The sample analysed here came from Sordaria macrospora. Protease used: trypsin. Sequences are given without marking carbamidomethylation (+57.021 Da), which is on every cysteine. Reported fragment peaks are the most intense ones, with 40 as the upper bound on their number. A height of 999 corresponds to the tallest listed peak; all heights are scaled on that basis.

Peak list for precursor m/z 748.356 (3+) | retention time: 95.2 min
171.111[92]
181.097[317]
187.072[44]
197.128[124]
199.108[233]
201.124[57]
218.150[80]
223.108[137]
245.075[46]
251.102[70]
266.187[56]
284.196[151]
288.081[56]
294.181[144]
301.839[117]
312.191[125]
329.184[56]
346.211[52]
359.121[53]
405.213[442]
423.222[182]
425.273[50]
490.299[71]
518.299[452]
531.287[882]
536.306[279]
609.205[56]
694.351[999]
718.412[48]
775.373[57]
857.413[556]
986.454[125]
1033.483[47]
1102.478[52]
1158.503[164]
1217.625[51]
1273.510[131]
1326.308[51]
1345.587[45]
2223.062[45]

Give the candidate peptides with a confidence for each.
[Gln->pyro-Glu]-QIPTILSYADGDEYYGQQAK - 99%

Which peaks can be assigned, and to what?
y2 (218.150) | y3 (346.211) | y5 (531.287) | y6 (694.351) | y7 (857.413) | y8 (986.454) | y10 (1158.503) | b4 (423.222) | b5 (536.306) | y2-17 (201.124) | y3-17 (329.184) | b4-18 (405.213) | b5-18 (518.299) | b7-18 (718.412) | a2 (197.128) | a3 (294.181) | internal PT-28 (171.111) | internal PT-18 (181.097) | internal AD (187.072) | internal PT (199.108) | internal SY-28 (223.108) | internal DE (245.075) | internal SY (251.102) | internal DGD (288.081) | internal IPT (312.191) | internal ADGD (359.121) | internal IPTI (425.273)

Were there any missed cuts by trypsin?
Zero.